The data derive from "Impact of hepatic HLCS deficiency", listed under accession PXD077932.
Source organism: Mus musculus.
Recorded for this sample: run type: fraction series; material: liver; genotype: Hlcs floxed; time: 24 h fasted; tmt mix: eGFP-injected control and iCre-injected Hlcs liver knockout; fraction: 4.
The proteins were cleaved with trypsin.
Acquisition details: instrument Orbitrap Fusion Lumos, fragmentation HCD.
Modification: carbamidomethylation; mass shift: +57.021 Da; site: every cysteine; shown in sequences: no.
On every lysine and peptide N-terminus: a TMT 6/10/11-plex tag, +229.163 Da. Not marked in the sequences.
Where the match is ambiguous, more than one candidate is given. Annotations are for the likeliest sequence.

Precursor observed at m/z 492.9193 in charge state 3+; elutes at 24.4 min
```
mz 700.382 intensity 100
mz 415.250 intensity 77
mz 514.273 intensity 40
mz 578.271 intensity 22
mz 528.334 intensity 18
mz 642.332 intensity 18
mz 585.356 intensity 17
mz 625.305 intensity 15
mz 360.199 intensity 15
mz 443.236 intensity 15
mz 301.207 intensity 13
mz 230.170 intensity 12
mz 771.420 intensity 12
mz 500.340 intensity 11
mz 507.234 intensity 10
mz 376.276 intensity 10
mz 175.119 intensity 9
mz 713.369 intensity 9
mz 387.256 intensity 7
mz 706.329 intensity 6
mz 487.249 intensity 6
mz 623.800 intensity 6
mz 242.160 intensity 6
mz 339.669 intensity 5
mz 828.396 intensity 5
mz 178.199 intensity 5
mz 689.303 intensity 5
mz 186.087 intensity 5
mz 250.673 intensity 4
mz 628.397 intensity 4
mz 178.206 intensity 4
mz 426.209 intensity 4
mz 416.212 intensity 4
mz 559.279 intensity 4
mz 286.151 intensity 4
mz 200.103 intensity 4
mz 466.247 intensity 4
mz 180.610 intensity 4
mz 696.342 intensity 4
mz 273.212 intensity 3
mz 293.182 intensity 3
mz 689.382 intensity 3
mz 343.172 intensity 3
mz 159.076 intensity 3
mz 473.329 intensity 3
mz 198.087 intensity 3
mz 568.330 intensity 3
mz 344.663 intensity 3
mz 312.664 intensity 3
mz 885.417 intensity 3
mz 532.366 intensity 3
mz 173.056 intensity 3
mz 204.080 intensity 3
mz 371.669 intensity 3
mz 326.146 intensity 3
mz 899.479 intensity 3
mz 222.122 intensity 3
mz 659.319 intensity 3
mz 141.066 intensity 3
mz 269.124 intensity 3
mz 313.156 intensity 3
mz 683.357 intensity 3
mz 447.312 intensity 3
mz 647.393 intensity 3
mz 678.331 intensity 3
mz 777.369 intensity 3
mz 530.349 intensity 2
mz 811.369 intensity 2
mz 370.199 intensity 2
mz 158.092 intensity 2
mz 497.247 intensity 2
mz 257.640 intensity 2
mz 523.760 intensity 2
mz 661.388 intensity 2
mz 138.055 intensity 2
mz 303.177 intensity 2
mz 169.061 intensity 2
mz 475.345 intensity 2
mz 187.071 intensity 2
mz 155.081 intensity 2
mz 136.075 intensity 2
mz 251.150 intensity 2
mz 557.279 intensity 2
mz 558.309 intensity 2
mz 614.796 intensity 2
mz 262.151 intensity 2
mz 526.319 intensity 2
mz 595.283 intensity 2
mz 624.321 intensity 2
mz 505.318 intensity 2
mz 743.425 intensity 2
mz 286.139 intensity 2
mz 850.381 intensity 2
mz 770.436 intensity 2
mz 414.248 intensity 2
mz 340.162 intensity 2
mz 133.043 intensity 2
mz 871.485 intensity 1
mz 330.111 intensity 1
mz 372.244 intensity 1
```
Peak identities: 158.092 -> y1-NH3 | 159.076 -> internal DA-CO | 173.056 -> internal GD | 175.119 -> y1 | 186.087 -> internal GQ | 187.071 -> internal DA | 200.103 -> internal AQ | 230.170 -> cleaved tag | 273.212 -> a1 | 286.139 -> internal IGD | 286.151 -> y2-NH3 | 301.207 -> b1 | 303.177 -> y2 | 343.172 -> y3-NH3 | 360.199 -> y3 | 387.256 -> a2 | 415.250 -> b2 | 443.236 -> y4-CH4SO | 500.340 -> a3 | 507.234 -> y4 | 514.273 -> y5-CH4SO | 528.334 -> b3 | 568.330 -> b4-NH3 | 578.271 -> y5 | 585.356 -> b4 | 642.332 -> y6-CH4SO | 683.357 -> b5-NH3 | 689.303 -> y6-NH3 | 700.382 -> b5 | 706.329 -> y6 | 713.369 -> y7-CH4SO | 743.425 -> a6 | 771.420 -> b6 | 777.369 -> y7 | 828.396 -> y8-CH4SO | 871.485 -> a7 | 885.417 -> y9-CH4SO | 899.479 -> b7
Putative peptide: ANIGDAQAM(+15.99)GQR 0.99
PTMs: oxidation on M9
Calculated mass: 1475.7354 Da
Error: +0.5 ppm
Protein match: Alanine aminotransferase 1 (Gpt, Q8QZR5)
Position in protein: 66-77
Organism: Mus musculus